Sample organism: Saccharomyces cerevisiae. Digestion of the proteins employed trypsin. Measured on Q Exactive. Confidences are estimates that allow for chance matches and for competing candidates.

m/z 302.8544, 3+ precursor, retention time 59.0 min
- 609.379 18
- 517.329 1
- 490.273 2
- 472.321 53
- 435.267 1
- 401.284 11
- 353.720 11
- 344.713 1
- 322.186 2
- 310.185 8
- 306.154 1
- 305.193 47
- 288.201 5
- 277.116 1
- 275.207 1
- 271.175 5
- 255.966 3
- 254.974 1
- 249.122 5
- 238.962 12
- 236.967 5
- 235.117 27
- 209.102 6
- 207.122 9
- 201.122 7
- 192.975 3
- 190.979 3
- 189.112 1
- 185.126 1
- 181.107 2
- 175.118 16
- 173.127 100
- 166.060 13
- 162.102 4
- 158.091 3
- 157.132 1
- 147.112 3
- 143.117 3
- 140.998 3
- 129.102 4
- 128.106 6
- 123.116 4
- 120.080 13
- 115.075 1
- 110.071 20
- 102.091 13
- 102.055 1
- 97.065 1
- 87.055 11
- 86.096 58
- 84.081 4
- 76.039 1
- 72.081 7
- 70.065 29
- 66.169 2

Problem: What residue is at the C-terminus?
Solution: Arginine, written R.

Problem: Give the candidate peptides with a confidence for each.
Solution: SLPHAILR
Posterior probability: 99%
Also possible: none

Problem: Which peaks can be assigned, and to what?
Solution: 70.065 imm P | 86.096 imm L/I | 110.071 imm H | 157.132 internal-AI-CO | 158.091 y1-NH3+ | 173.127 a2+ | 175.118 y1+ | 181.107 internal-HA-CO | 185.126 internal-AI | 201.122 b2+ | 207.122 internal-PH-CO | 209.102 internal-HA | 235.117 internal-PH | 271.175 y2-NH3+ | 288.201 y2+ | 305.193 y5++ | 306.154 internal-PHA | 322.186 internal-HAI | 353.720 y6++ | 401.284 y3+ | 435.267 internal-HAIL | 472.321 y4+ | 609.379 y5+

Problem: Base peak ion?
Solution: m/z 173.127 is due to a2+, that is, the first 2 residues (SL), charge 1+, minus CO.

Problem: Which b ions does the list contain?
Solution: b2.